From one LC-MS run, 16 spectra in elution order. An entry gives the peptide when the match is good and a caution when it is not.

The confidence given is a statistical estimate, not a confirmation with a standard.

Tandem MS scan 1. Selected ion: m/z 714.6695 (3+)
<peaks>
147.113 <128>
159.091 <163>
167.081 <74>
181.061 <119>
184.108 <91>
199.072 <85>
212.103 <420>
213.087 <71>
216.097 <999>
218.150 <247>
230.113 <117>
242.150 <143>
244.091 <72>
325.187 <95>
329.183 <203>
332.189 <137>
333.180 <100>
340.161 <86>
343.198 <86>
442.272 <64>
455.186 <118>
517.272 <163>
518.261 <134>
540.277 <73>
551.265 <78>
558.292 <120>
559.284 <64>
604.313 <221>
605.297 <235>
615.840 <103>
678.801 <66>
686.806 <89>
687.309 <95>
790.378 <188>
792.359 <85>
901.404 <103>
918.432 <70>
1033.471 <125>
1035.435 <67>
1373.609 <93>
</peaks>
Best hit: SQIQTPNPN(deam)QDQWSGQNAK
ID confidence: weak
Alternative assignments: SQIQTPNPNQDQWSGQNAK via the M+1 peak (very weak); SQIQTPNPNQ(deam)DQWSGQNAK (very weak)
Fragment matches for the leading candidate:
<peaks>
147.113 <128> "y1"
159.091 <163> "immonium W"
167.081 <74> "none"
181.061 <119> "none"
184.108 <91> "int PN-CO"
199.072 <85> "b2-NH3"
212.103 <420> "int PN"
213.087 <71> "int PN(deam)"
216.097 <999> "b2"
218.150 <247> "y2"
230.113 <117> "int QT"
242.150 <143> "int QI"
244.091 <72> "int N(deam)Q"
325.187 <95> "int IQT-H2O"
329.183 <203> "b3"
332.189 <137> "y3"
333.180 <100> "none"
340.161 <86> "none"
343.198 <86> "int IQT"
442.272 <64> "none"
455.186 <118> "int NPN(deam)Q"
517.272 <163> "y5"
518.261 <134> "none"
540.277 <73> "b5-H2O"
551.265 <78> "none"
558.292 <120> "b5"
559.284 <64> "none"
604.313 <221> "y6"
605.297 <235> "none"
615.840 <103> "none"
678.801 <66> "y12-NH3++"
686.806 <89> "none"
687.309 <95> "y12++"
790.378 <188> "y7"
792.359 <85> "none"
901.404 <103> "y8-NH3"
918.432 <70> "y8"
1033.471 <125> "y9"
1035.435 <67> "none"
1373.609 <93> "y12"
</peaks>

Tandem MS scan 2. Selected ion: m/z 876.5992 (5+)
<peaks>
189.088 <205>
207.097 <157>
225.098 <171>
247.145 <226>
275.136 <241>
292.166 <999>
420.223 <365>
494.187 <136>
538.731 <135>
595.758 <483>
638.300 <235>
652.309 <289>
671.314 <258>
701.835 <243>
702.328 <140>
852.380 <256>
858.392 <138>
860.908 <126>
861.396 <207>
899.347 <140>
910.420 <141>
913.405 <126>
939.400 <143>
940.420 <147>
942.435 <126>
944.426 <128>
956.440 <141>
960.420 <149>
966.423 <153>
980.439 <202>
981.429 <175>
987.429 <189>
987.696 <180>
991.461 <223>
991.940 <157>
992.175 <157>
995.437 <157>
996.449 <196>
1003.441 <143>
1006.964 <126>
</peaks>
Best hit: YKQESSESHNIVITEHEVAQDDHLTQQYNEDRNPIST with an aluminium ion in place of three protons (+23.958 Da); the site is not settled
ID confidence: weak
Alternative assignments: none
Fragment matches:
<peaks>
189.088 <205> "y2-H2O"
207.097 <157> "y2"
225.098 <171> "int SH"
247.145 <226> "none"
275.136 <241> "b4++"
292.166 <999> "b2"
420.223 <365> "b3"
494.187 <136> "none"
538.731 <135> "b9++"
595.758 <483> "b10++"
638.300 <235> "none"
652.309 <289> "b11++"
671.314 <258> "b17+++"
701.835 <243> "b12++"
702.328 <140> "none"
852.380 <256> "b7"
858.392 <138> "none"
860.908 <126> "none"
861.396 <207> "none"
899.347 <140> "none"
910.420 <141> "none"
913.405 <126> "none"
939.400 <143> "b8"
940.420 <147> "none"
942.435 <126> "none"
944.426 <128> "none"
956.440 <141> "none"
960.420 <149> "none"
966.423 <153> "none"
980.439 <202> "none"
981.429 <175> "none"
987.429 <189> "none"
987.696 <180> "none"
991.461 <223> "none"
991.940 <157> "none"
992.175 <157> "none"
995.437 <157> "none"
996.449 <196> "none"
1003.441 <143> "none"
1006.964 <126> "none"
</peaks>

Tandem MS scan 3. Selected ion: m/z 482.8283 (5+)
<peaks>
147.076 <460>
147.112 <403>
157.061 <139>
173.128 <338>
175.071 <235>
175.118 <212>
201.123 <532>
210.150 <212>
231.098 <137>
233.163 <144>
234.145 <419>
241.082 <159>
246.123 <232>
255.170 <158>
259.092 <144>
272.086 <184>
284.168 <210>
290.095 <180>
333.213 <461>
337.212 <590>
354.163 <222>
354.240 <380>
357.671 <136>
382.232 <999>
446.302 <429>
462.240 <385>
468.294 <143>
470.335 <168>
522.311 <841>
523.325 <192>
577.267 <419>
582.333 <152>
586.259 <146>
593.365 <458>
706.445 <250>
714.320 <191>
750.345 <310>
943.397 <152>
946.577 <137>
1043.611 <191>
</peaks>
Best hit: GSFSIQHT(-h2o)YHVDINDHDWTR
ID confidence: very weak
Alternative assignments: GS(-h2o)FSIQHTYHVDINDHDWTR (very weak); GSFS(-h2o)IQHTYHVDINDHDWTR (very weak)
The site of the modification is ambiguous.
Fragment matches for the leading candidate:
<peaks>
147.076 <460> "none"
147.112 <403> "none"
157.061 <139> "none"
173.128 <338> "none"
175.071 <235> "none"
175.118 <212> "y1"
201.123 <532> "none"
210.150 <212> "none"
231.098 <137> "none"
233.163 <144> "none"
234.145 <419> "none"
241.082 <159> "none"
246.123 <232> "none"
255.170 <158> "none"
259.092 <144> "none"
272.086 <184> "none"
284.168 <210> "none"
290.095 <180> "none"
333.213 <461> "none"
337.212 <590> "none"
354.163 <222> "none"
354.240 <380> "none"
357.671 <136> "y5++"
382.232 <999> "none"
446.302 <429> "none"
462.240 <385> "y3"
468.294 <143> "none"
470.335 <168> "none"
522.311 <841> "none"
523.325 <192> "none"
577.267 <419> "y4"
582.333 <152> "none"
586.259 <146> "y9++"
593.365 <458> "none"
706.445 <250> "none"
714.320 <191> "y5"
750.345 <310> "none"
943.397 <152> "y7"
946.577 <137> "none"
1043.611 <191> "none"
</peaks>

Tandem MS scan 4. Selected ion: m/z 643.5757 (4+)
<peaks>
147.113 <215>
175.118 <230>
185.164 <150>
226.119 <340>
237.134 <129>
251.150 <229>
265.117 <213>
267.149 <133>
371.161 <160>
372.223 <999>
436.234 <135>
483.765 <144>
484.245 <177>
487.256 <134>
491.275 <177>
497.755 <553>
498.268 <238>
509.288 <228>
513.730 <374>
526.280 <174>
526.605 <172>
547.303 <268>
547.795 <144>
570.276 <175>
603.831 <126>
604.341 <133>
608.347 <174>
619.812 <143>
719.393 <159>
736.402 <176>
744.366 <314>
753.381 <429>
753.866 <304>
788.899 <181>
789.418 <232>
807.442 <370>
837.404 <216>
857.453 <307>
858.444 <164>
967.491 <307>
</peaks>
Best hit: KLQC(cam)VDLHVISN(-nh3)DVC(cam)AQVHPQK
ID confidence: moderate
Alternative assignments: none
Fragment matches:
<peaks>
147.113 <215> "y1"
175.118 <230> "none"
185.164 <150> "none"
226.119 <340> "int PQ"
237.134 <129> "int HV"
251.150 <229> "int LH"
265.117 <213> "none"
267.149 <133> "none"
371.161 <160> "none"
372.223 <999> "y3"
436.234 <135> "none"
483.765 <144> "none"
484.245 <177> "y8++"
487.256 <134> "none"
491.275 <177> "y4-H2O"
497.755 <553> "b8++"
498.268 <238> "none"
509.288 <228> "y4"
513.730 <374> "none"
526.280 <174> "none"
526.605 <172> "y14+++"
547.303 <268> "b9++"
547.795 <144> "none"
570.276 <175> "none"
603.831 <126> "b10++"
604.341 <133> "none"
608.347 <174> "y5"
619.812 <143> "none"
719.393 <159> "y6-NH3"
736.402 <176> "y6"
744.366 <314> "b6"
753.381 <429> "b13++"
753.866 <304> "none"
788.899 <181> "none"
789.418 <232> "none"
807.442 <370> "y7"
837.404 <216> "none"
857.453 <307> "b7"
858.444 <164> "none"
967.491 <307> "y8"
</peaks>

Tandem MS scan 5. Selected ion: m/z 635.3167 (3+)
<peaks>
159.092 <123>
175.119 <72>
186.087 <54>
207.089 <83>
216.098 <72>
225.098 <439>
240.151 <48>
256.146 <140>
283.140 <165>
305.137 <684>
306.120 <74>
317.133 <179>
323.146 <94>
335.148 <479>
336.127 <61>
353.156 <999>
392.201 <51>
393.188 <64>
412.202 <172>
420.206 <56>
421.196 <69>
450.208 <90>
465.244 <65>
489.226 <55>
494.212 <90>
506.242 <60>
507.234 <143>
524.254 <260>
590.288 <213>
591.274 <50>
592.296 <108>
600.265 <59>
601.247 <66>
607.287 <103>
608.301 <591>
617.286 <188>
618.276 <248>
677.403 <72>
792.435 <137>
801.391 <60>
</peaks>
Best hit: FLRPGDDSSHDLM(diox)LLR
ID confidence: weak
Alternative assignments: none
Fragment matches:
<peaks>
159.092 <123> "none"
175.119 <72> "y1"
186.087 <54> "none"
207.089 <83> "none"
216.098 <72> "none"
225.098 <439> "none"
240.151 <48> "none"
256.146 <140> "none"
283.140 <165> "none"
305.137 <684> "none"
306.120 <74> "none"
317.133 <179> "none"
323.146 <94> "none"
335.148 <479> "none"
336.127 <61> "none"
353.156 <999> "none"
392.201 <51> "none"
393.188 <64> "none"
412.202 <172> "none"
420.206 <56> "none"
421.196 <69> "none"
450.208 <90> "none"
465.244 <65> "y7++"
489.226 <55> "none"
494.212 <90> "none"
506.242 <60> "none"
507.234 <143> "none"
524.254 <260> "none"
590.288 <213> "none"
591.274 <50> "none"
592.296 <108> "none"
600.265 <59> "none"
601.247 <66> "none"
607.287 <103> "none"
608.301 <591> "none"
617.286 <188> "none"
618.276 <248> "none"
677.403 <72> "y5"
792.435 <137> "y6"
801.391 <60> "b7"
</peaks>

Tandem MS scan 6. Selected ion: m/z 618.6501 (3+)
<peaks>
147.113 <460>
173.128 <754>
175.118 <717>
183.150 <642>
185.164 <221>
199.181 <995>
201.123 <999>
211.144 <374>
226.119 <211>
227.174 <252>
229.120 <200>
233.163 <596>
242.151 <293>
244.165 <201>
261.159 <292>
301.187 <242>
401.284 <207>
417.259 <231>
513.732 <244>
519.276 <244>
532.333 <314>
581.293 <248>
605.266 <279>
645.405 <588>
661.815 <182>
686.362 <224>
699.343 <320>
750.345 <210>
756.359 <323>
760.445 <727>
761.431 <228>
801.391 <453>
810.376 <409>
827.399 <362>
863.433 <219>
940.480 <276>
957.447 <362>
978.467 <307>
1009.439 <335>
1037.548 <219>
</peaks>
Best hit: FLRPGDDSS(-h2o)HDLMLLR
ID confidence: weak
Alternative assignments: FLRPGDDS(-h2o)SHDLMLLR (weak)
The site of the modification is ambiguous.
Fragment matches for the leading candidate:
<peaks>
147.113 <460> "none"
173.128 <754> "none"
175.118 <717> "y1"
183.150 <642> "none"
185.164 <221> "none"
199.181 <995> "none"
201.123 <999> "none"
211.144 <374> "none"
226.119 <211> "none"
227.174 <252> "none"
229.120 <200> "none"
233.163 <596> "a2"
242.151 <293> "none"
244.165 <201> "none"
261.159 <292> "b2"
301.187 <242> "none"
401.284 <207> "y3"
417.259 <231> "b3"
513.732 <244> "none"
519.276 <244> "none"
532.333 <314> "y4"
581.293 <248> "none"
605.266 <279> "b11++"
645.405 <588> "y5"
661.815 <182> "b12++"
686.362 <224> "b6"
699.343 <320> "none"
750.345 <210> "none"
756.359 <323> "none"
760.445 <727> "y6"
761.431 <228> "none"
801.391 <453> "b7"
810.376 <409> "none"
827.399 <362> "none"
863.433 <219> "none"
940.480 <276> "none"
957.447 <362> "b9"
978.467 <307> "none"
1009.439 <335> "none"
1037.548 <219> "none"
</peaks>

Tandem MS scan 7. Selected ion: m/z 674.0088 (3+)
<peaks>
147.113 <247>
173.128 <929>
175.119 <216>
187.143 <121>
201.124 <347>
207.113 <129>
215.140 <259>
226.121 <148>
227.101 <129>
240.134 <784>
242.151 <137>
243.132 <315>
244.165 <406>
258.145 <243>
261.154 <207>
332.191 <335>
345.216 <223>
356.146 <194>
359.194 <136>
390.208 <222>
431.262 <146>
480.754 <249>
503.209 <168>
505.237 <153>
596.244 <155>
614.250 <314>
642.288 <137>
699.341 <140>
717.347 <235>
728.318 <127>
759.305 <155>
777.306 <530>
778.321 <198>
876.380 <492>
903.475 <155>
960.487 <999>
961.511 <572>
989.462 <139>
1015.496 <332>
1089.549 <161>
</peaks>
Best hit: QGGSQS(-h2o)SYVLQTEELVANK
ID confidence: very weak
Alternative assignments: QGGSQSS(-h2o)YVLQTEELVANK (very weak); QGGS(-h2o)QSSYVLQTEELVANK (very weak)
The site of the modification is ambiguous.
Fragment matches for the leading candidate:
<peaks>
147.113 <247> "y1"
173.128 <929> "none"
175.119 <216> "none"
187.143 <121> "none"
201.124 <347> "none"
207.113 <129> "none"
215.140 <259> "none"
226.121 <148> "none"
227.101 <129> "none"
240.134 <784> "none"
242.151 <137> "none"
243.132 <315> "none"
244.165 <406> "none"
258.145 <243> "none"
261.154 <207> "y2"
332.191 <335> "y3"
345.216 <223> "none"
356.146 <194> "none"
359.194 <136> "none"
390.208 <222> "none"
431.262 <146> "y4"
480.754 <249> "none"
503.209 <168> "none"
505.237 <153> "none"
596.244 <155> "b7-H2O"
614.250 <314> "b7"
642.288 <137> "none"
699.341 <140> "none"
717.347 <235> "none"
728.318 <127> "none"
759.305 <155> "b8-H2O"
777.306 <530> "b8"
778.321 <198> "none"
876.380 <492> "b9"
903.475 <155> "y8"
960.487 <999> "none"
961.511 <572> "none"
989.462 <139> "b10"
1015.496 <332> "none"
1089.549 <161> "none"
</peaks>

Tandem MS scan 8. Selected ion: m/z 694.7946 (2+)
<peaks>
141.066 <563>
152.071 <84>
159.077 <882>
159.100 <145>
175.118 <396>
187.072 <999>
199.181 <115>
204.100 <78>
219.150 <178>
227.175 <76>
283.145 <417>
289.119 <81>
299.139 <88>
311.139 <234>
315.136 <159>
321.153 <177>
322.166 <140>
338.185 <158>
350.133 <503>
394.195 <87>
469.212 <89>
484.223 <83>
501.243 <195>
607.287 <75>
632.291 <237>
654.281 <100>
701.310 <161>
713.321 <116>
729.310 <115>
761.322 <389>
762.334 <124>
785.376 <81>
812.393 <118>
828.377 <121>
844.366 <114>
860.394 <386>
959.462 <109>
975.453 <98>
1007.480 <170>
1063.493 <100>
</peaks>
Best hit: not identified

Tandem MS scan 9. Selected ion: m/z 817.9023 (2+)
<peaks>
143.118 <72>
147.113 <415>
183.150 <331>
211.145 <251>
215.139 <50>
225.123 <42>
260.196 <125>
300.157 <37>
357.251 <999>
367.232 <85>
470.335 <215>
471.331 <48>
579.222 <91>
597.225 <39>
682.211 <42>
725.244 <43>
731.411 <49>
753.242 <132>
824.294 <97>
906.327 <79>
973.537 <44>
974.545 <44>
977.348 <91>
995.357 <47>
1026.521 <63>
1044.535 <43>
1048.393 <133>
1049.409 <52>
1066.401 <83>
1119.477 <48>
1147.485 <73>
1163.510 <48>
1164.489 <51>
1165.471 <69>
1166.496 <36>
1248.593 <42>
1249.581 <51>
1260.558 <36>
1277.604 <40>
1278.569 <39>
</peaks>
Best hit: ELGIC(cam)PDDAAVIPIK plus an aluminium ion in place of three protons (+23.958 Da), site not determined
ID confidence: strong
Alternative assignments: none
Fragment matches:
<peaks>
143.118 <72> "none"
147.113 <415> "y1"
183.150 <331> "int IP-CO"
211.145 <251> "int IP"
215.139 <50> "none"
225.123 <42> "none"
260.196 <125> "y2"
300.157 <37> "none"
357.251 <999> "y3"
367.232 <85> "none"
470.335 <215> "y4"
471.331 <48> "none"
579.222 <91> "b5-H2O"
597.225 <39> "b5"
682.211 <42> "none"
725.244 <43> "none"
731.411 <49> "none"
753.242 <132> "none"
824.294 <97> "none"
906.327 <79> "b8-H2O"
973.537 <44> "none"
974.545 <44> "none"
977.348 <91> "b9-H2O"
995.357 <47> "b9"
1026.521 <63> "none"
1044.535 <43> "none"
1048.393 <133> "b10-H2O"
1049.409 <52> "none"
1066.401 <83> "b10"
1119.477 <48> "none"
1147.485 <73> "b11-H2O"
1163.510 <48> "none"
1164.489 <51> "none"
1165.471 <69> "b11"
1166.496 <36> "none"
1248.593 <42> "none"
1249.581 <51> "none"
1260.558 <36> "b12-H2O"
1277.604 <40> "none"
1278.569 <39> "b12"
</peaks>

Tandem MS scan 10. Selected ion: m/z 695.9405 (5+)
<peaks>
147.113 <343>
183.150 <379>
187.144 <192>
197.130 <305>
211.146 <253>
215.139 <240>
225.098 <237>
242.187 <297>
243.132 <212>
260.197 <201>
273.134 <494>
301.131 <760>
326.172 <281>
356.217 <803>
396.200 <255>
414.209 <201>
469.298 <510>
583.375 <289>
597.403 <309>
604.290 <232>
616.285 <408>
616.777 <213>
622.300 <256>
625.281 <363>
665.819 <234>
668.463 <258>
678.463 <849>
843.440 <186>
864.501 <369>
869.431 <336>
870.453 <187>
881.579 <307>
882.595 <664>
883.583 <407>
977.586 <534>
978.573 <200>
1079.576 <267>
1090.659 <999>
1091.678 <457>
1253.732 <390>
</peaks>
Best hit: HSLFHPEDT(-h2o)GQVFQVSHSFPHPLYDMSLLK
ID confidence: very weak
Alternative assignments: HSLFHPED(-h2o)TGQVFQVSHSFPHPLYDMSLLK (very weak); HSLFHPE(-h2o)DTGQVFQVSHSFPHPLYDMSLLK (very weak)
The site of the modification is ambiguous.
Fragment matches for the leading candidate:
<peaks>
147.113 <343> "y1"
183.150 <379> "none"
187.144 <192> "y3++"
197.130 <305> "none"
211.146 <253> "none"
215.139 <240> "none"
225.098 <237> "b2"
242.187 <297> "y2-H2O"
243.132 <212> "b4++"
260.197 <201> "y2"
273.134 <494> "none"
301.131 <760> "none"
326.172 <281> "none"
356.217 <803> "none"
396.200 <255> "none"
414.209 <201> "none"
469.298 <510> "none"
583.375 <289> "none"
597.403 <309> "none"
604.290 <232> "b5-H2O"
616.285 <408> "b11++"
616.777 <213> "none"
622.300 <256> "b5"
625.281 <363> "none"
665.819 <234> "b12++"
668.463 <258> "none"
678.463 <849> "none"
843.440 <186> "none"
864.501 <369> "none"
869.431 <336> "y7"
870.453 <187> "none"
881.579 <307> "none"
882.595 <664> "none"
883.583 <407> "none"
977.586 <534> "none"
978.573 <200> "none"
1079.576 <267> "y9"
1090.659 <999> "none"
1091.678 <457> "none"
1253.732 <390> "none"
</peaks>

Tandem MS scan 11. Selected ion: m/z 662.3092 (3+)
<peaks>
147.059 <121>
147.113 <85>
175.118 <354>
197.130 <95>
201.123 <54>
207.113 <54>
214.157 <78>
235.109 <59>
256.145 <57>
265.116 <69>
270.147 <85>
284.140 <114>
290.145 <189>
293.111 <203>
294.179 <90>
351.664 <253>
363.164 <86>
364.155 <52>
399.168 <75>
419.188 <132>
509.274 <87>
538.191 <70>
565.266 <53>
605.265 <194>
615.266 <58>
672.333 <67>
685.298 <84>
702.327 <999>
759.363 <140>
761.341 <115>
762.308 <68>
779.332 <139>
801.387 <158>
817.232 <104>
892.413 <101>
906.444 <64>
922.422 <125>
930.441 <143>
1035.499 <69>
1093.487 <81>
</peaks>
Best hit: QLC(pam)SFEIYEVPWEDR
ID confidence: moderate
Alternative assignments: none
Fragment matches:
<peaks>
147.059 <121> "none"
147.113 <85> "none"
175.118 <354> "y1"
197.130 <95> "int VP"
201.123 <54> "none"
207.113 <54> "int SF-CO"
214.157 <78> "a2"
235.109 <59> "int SF"
256.145 <57> "int PW-CO"
265.116 <69> "int YE-CO"
270.147 <85> "none"
284.140 <114> "int PW"
290.145 <189> "y2"
293.111 <203> "int YE"
294.179 <90> "none"
351.664 <253> "y5++"
363.164 <86> "none"
364.155 <52> "none"
399.168 <75> "b3-NH3"
419.188 <132> "y3"
509.274 <87> "none"
538.191 <70> "int C(pam)SFE"
565.266 <53> "none"
605.265 <194> "y4"
615.266 <58> "none"
672.333 <67> "none"
685.298 <84> "y5-NH3"
702.327 <999> "y5"
759.363 <140> "none"
761.341 <115> "none"
762.308 <68> "b6-NH3"
779.332 <139> "b6"
801.387 <158> "y6"
817.232 <104> "none"
892.413 <101> "b7"
906.444 <64> "none"
922.422 <125> "none"
930.441 <143> "y7"
1035.499 <69> "none"
1093.487 <81> "y8"
</peaks>

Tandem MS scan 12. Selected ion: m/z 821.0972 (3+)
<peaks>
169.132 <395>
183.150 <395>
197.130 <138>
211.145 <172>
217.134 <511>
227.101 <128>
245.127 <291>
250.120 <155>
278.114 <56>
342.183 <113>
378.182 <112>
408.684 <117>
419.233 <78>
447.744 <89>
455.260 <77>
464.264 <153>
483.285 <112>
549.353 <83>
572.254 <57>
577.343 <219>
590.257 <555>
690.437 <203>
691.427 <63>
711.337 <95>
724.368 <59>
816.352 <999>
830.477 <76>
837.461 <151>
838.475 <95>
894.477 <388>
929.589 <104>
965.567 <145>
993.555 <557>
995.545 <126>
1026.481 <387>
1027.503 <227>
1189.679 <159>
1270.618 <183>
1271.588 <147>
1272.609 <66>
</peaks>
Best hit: unidentified

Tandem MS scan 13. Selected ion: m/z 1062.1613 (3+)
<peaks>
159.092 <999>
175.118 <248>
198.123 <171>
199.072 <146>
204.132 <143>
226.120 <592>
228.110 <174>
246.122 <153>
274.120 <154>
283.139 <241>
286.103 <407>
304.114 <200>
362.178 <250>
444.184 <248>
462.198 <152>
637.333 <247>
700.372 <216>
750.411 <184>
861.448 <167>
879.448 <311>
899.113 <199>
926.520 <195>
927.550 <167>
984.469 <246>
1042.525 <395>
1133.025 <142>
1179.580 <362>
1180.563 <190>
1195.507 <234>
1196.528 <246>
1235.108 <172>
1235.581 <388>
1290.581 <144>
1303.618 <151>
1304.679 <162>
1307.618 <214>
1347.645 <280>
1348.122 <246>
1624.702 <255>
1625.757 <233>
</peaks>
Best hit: ESSWPQGFGQLTQ(deam)LGMEQHYELGEYIR
ID confidence: weak
Alternative assignments: ESSWPQGFGQ(deam)LTQLGMEQHYELGEYIR (very weak); ESSWPQGFGQLTQLGMEQHYELGEYIR via the M+1 peak (very weak)
Fragment matches for the leading candidate:
<peaks>
159.092 <999> "immonium W"
175.118 <248> "y1"
198.123 <171> "int PQ-CO"
199.072 <146> "b2-H2O"
204.132 <143> "none"
226.120 <592> "int PQ"
228.110 <174> "none"
246.122 <153> "none"
274.120 <154> "none"
283.139 <241> "int PQG"
286.103 <407> "b3-H2O"
304.114 <200> "b3"
362.178 <250> "none"
444.184 <248> "none"
462.198 <152> "none"
637.333 <247> "y5"
700.372 <216> "none"
750.411 <184> "y6"
861.448 <167> "y7-H2O"
879.448 <311> "y7"
899.113 <199> "none"
926.520 <195> "none"
927.550 <167> "none"
984.469 <246> "y16++"
1042.525 <395> "y8"
1133.025 <142> "none"
1179.580 <362> "y9"
1180.563 <190> "none"
1195.507 <234> "none"
1196.528 <246> "none"
1235.108 <172> "none"
1235.581 <388> "y21++"
1290.581 <144> "none"
1303.618 <151> "none"
1304.679 <162> "none"
1307.618 <214> "y10"
1347.645 <280> "none"
1348.122 <246> "y23++"
1624.702 <255> "none"
1625.757 <233> "none"
</peaks>

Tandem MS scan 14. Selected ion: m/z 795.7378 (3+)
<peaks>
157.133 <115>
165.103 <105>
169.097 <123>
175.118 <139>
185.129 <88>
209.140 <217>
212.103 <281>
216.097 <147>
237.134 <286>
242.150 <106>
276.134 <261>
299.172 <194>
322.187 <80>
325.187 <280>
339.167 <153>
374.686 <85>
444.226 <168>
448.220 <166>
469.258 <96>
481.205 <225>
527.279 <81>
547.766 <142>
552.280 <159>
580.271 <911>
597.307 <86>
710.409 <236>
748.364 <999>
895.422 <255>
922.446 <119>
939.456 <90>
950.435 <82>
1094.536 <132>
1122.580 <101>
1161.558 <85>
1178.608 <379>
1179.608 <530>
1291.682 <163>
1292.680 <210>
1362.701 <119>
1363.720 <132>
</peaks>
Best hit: HVEDVPAFQALGS(-h2o)LNDLQFFR
ID confidence: strong
Alternative assignments: none
Fragment matches:
<peaks>
157.133 <115> "int AL-CO"
165.103 <105> "none"
169.097 <123> "int PA"
175.118 <139> "y1"
185.129 <88> "int AL"
209.140 <217> "a2"
212.103 <281> "none"
216.097 <147> "none"
237.134 <286> "b2"
242.150 <106> "int LQ"
276.134 <261> "int FQ"
299.172 <194> "none"
322.187 <80> "y2"
325.187 <280> "none"
339.167 <153> "b6++"
374.686 <85> "b7++"
444.226 <168> "int PAFQ"
448.220 <166> "b8++"
469.258 <96> "y3"
481.205 <225> "b4"
527.279 <81> "none"
547.766 <142> "b10++"
552.280 <159> "y9-H2O++"
580.271 <911> "b5"
597.307 <86> "y4"
710.409 <236> "y5"
748.364 <999> "b7"
895.422 <255> "b8"
922.446 <119> "y7-NH3"
939.456 <90> "y7"
950.435 <82> "none"
1094.536 <132> "b10"
1122.580 <101> "none"
1161.558 <85> "y10-NH3"
1178.608 <379> "y10"
1179.608 <530> "y10 13C"
1291.682 <163> "y11"
1292.680 <210> "y11 13C"
1362.701 <119> "y12"
1363.720 <132> "none"
</peaks>

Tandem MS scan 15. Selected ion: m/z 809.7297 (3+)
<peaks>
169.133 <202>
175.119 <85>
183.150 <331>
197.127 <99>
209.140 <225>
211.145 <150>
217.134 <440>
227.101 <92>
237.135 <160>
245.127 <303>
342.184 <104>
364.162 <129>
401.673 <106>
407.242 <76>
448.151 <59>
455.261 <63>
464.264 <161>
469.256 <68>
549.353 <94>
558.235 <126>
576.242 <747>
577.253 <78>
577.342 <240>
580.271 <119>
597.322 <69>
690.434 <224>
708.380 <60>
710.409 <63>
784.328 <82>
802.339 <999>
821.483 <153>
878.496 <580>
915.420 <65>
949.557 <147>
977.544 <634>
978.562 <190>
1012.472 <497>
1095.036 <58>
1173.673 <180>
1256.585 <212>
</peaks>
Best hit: HVEDVPAFQALGSLNDLQFFR with an aluminium ion in place of three protons (+23.958 Da); the site is not settled
ID confidence: very weak
Alternative assignments: none
Fragment matches:
<peaks>
169.133 <202> "none"
175.119 <85> "y1"
183.150 <331> "none"
197.127 <99> "none"
209.140 <225> "a2"
211.145 <150> "none"
217.134 <440> "none"
227.101 <92> "none"
237.135 <160> "b2"
245.127 <303> "none"
342.184 <104> "none"
364.162 <129> "none"
401.673 <106> "none"
407.242 <76> "none"
448.151 <59> "none"
455.261 <63> "none"
464.264 <161> "none"
469.256 <68> "y3"
549.353 <94> "none"
558.235 <126> "none"
576.242 <747> "none"
577.253 <78> "none"
577.342 <240> "none"
580.271 <119> "none"
597.322 <69> "y4"
690.434 <224> "none"
708.380 <60> "none"
710.409 <63> "y5"
784.328 <82> "none"
802.339 <999> "none"
821.483 <153> "none"
878.496 <580> "none"
915.420 <65> "none"
949.557 <147> "none"
977.544 <634> "none"
978.562 <190> "none"
1012.472 <497> "none"
1095.036 <58> "none"
1173.673 <180> "none"
1256.585 <212> "none"
</peaks>

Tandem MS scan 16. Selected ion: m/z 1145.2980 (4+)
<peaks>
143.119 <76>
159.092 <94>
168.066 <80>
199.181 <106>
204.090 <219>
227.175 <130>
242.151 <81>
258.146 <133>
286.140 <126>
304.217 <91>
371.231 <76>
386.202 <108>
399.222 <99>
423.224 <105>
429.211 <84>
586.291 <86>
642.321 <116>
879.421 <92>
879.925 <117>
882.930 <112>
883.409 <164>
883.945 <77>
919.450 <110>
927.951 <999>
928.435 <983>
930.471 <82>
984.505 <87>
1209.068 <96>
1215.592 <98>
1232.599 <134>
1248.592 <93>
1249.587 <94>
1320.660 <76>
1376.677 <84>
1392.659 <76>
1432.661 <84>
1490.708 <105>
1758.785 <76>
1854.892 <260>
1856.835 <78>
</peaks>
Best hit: LIMYSAHDTTVSGLQM(ox)ALDVYN(deam)GLLPPYASC(cam)HLTELYFEK
ID confidence: weak
Alternative assignments: LIMYSAHDTTVSGLQ(deam)M(ox)ALDVYNGLLPPYASC(cam)HLTELYFEK (very weak)
The site of the modification is ambiguous.
Fragment matches for the leading candidate:
<peaks>
143.119 <76> "none"
159.092 <94> "none"
168.066 <80> "none"
199.181 <106> "a2"
204.090 <219> "none"
227.175 <130> "b2"
242.151 <81> "none"
258.146 <133> "y2-H2O"
286.140 <126> "int N(deam)GL"
304.217 <91> "none"
371.231 <76> "none"
386.202 <108> "none"
399.222 <99> "none"
423.224 <105> "y3"
429.211 <84> "none"
586.291 <86> "y4"
642.321 <116> "none"
879.421 <92> "y14++"
879.925 <117> "y14++ 13C"
882.930 <112> "b16++"
883.409 <164> "none"
883.945 <77> "none"
919.450 <110> "y15-NH3++"
927.951 <999> "y15++"
928.435 <983> "none"
930.471 <82> "none"
984.505 <87> "y16++"
1209.068 <96> "none"
1215.592 <98> "none"
1232.599 <134> "b11"
1248.592 <93> "none"
1249.587 <94> "b23++"
1320.660 <76> "none"
1376.677 <84> "b13"
1392.659 <76> "none"
1432.661 <84> "none"
1490.708 <105> "none"
1758.785 <76> "none"
1854.892 <260> "y15"
1856.835 <78> "none"
</peaks>

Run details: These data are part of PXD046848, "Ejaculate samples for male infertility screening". Origin (species): Homo sapiens. The study compares the proteome of whole ejaculate with the proteomes of seminal plasma and spermatozoa separated from the same ejaculate. The aim is to judge whether ejaculate can serve as a simple specimen for protein markers of male fertility. Semen came from three healthy normozoospermic fertile donors; each fraction was measured by label-free shotgun proteomics with technical replicate injections. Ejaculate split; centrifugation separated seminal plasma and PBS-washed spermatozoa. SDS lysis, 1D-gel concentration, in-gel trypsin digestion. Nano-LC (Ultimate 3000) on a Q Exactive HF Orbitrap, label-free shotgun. Conditions of this sample: material: whole ejaculate; clinical group: healthy normozoospermic fertile. The digestion used trypsin. Instrument used: Q Exactive HF.